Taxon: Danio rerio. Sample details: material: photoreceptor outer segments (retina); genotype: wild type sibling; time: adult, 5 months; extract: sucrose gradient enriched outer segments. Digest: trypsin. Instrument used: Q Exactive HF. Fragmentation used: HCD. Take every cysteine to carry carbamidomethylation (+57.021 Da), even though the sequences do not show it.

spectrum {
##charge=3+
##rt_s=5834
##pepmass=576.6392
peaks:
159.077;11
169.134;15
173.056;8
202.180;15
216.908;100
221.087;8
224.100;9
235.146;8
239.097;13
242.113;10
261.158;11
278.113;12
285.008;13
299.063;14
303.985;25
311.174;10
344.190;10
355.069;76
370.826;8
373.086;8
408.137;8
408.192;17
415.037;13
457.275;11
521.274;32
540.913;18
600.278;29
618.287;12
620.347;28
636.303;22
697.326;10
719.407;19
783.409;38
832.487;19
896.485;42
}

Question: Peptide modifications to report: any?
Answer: Yes, this peptide carries oxidation on M13.

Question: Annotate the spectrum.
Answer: 159.077 b2, 242.113 b3-H2O, 261.158 y2, 311.174 NPV internal, 408.192 y3, 457.275 y4-CH4SO, 521.274 y4, 618.287 b6-H2O, 620.347 y5, 636.303 b6, 719.407 y6-CH4SO, 783.409 y6, 896.485 y7

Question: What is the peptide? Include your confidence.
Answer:
* ASTVYNPVIYVLM[Oxidation]NK (99%)

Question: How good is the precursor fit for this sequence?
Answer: Since the calculated m/z is 576.6394, the error works out to -0.4 ppm.

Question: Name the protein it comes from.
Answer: Opsin-1, short-wave-sensitive 2 (opn1sw2, Q9W6A8), residues 304 to 318.

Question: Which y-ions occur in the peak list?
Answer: y2, y3, y4, y5, y6 and y7.

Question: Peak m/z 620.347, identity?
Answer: The peak at m/z 620.347 is y5: the last 5 residues (VLMNK), charge 1+.